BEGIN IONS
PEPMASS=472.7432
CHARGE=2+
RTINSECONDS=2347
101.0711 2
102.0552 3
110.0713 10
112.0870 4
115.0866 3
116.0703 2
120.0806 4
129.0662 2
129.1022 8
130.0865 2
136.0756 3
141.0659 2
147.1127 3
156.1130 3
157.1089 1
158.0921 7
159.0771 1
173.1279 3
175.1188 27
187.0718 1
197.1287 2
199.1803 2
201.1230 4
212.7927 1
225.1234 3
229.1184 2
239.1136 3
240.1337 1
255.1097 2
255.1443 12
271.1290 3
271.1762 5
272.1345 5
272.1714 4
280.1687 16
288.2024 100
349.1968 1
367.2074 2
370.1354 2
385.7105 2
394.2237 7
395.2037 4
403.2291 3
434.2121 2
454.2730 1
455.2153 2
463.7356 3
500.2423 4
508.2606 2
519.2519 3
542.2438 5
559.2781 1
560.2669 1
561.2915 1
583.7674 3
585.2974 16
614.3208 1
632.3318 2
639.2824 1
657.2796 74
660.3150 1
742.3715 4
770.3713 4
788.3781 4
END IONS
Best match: TGPGAEEKR
Posterior probability: 0.80
Peak annotations: {"175.1188": "y1", "561.2915": "y4", "632.3318": "y5", "159.0771": "b2", "770.3713": "b8", "157.1089": "y1-H2O", "158.0921": "y1-NH3", "614.3208": "y5-H2O", "141.0659": "b2-H2O", "742.3715": "a8", "463.7356": "prec-H2O^2+", "102.0552": "Imm-E", "112.0870": "Imm-R-NH3"}

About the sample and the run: Species in the dataset: Mus musculus and Rattus norvegicus. The enzyme used for digestion was trypsin.